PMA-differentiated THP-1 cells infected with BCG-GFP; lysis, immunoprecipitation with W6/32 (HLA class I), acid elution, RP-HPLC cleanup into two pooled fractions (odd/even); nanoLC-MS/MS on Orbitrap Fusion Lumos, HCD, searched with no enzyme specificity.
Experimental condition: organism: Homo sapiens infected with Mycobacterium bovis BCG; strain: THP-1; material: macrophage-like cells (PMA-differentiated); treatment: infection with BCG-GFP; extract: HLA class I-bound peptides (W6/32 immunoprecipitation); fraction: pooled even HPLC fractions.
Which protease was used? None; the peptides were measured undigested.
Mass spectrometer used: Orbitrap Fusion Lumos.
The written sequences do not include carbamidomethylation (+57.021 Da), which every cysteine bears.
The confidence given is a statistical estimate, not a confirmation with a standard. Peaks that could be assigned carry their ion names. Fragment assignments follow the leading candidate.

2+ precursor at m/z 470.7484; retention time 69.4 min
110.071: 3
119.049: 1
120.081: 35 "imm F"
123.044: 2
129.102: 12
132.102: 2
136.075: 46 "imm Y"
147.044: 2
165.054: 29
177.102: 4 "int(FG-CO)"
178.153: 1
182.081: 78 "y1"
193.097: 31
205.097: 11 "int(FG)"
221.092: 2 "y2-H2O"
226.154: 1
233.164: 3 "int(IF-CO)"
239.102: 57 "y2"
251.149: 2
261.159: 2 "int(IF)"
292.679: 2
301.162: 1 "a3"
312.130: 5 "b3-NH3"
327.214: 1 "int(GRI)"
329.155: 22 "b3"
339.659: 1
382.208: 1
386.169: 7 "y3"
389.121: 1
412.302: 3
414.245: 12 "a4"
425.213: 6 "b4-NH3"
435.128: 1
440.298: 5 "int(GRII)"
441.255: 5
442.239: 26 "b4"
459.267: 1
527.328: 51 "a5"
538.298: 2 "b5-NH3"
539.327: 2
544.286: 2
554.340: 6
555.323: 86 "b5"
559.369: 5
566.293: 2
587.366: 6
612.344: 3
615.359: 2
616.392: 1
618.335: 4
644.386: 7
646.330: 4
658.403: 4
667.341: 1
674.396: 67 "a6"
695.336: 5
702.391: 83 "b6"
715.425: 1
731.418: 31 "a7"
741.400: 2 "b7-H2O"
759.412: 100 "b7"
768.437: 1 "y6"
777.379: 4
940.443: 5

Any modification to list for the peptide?
No.

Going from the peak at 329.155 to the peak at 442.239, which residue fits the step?
Observed 113.084, residue mass 113.084, matched to leucine or isoleucine (L/I).

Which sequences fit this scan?
DGRIIFGY
Estimated confidence: 99%